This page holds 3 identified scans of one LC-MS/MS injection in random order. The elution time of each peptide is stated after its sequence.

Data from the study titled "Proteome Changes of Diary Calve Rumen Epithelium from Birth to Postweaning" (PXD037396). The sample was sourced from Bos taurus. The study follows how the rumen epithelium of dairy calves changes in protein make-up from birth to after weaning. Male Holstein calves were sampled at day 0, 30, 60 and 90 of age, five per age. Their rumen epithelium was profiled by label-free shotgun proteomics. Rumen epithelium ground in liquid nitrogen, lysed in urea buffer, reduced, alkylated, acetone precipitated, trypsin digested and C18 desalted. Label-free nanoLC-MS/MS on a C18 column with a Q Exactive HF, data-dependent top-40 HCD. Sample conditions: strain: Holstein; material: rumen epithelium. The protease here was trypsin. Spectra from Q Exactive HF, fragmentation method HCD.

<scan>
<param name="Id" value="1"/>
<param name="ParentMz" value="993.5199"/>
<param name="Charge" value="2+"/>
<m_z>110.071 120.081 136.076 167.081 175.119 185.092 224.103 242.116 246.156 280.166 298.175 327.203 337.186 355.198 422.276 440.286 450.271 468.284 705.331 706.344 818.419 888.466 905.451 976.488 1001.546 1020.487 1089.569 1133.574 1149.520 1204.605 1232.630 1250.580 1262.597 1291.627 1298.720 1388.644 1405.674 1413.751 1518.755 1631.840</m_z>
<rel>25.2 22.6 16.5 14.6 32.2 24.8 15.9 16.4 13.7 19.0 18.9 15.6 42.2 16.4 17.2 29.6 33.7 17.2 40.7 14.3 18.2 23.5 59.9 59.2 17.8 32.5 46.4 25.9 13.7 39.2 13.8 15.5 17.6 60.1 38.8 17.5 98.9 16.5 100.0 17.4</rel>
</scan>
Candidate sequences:
* IGPSILNSDLASLGAEC[Carbamidomethyl]LR, secure
Peaks accounted for: PS-H2O internal 167.081; y1 175.119; PS internal 185.092; GPS-H2O internal 224.103; GPS internal 242.116; PSI-H2O internal 280.166; PSI internal 298.175; a4 327.203; b4-H2O 337.186; b4 355.198; a5 440.286; b5-H2O 450.271; b5 468.284; y6 705.331; y7 818.419; y8 905.451; y9 976.488; y10 1089.569; y11 1204.605; y12 1291.627; y13-NH3 1388.644; y13 1405.674; y14 1518.755; y15 1631.840
RT: 53.9 min

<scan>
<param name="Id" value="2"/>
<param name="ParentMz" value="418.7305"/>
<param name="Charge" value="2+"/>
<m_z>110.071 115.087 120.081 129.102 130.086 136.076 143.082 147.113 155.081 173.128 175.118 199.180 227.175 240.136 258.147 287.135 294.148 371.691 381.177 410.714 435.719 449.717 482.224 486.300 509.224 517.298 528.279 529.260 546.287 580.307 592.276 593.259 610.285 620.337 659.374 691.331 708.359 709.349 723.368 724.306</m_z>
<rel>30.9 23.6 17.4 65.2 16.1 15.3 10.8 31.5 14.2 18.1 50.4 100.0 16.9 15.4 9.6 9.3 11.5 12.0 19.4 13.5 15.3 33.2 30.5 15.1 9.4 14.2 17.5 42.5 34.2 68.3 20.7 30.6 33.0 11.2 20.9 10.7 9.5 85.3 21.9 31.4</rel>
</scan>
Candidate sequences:
* LLQTSM[Oxidation]K, secure
Peaks accounted for: y1-H2O 129.102; y1-NH3 130.086; y1 147.113; a2 199.180; b2 227.175; y2 294.148; y3 381.177; y4 482.224; y5-CH4SO 546.287; y5-H2O 592.276; y5-NH3 593.259; y5 610.285; y6-CH4SO 659.374; y6 723.368
RT: 8.9 min

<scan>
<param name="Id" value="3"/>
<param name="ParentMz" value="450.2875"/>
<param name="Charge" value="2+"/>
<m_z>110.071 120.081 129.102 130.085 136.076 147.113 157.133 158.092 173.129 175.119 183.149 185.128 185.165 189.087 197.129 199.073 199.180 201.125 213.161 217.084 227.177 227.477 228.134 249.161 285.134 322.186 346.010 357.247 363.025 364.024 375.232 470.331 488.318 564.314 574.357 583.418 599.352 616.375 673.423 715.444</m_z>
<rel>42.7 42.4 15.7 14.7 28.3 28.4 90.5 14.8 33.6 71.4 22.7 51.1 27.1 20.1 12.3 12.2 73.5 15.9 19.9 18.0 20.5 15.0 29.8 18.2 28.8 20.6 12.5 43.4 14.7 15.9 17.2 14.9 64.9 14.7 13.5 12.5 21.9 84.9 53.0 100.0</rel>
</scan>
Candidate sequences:
* ALVQLSLR, secure
Peaks accounted for: a2 157.133; y1-NH3 158.092; LS-CO internal 173.129; y1 175.119; b2 185.128; LV-CO internal 185.165; LS internal 201.125; LV internal 213.161; VQ internal 228.134; y3 375.232; y4 488.318; y5-NH3 599.352; y5 616.375; y6 715.444
RT: 37.0 min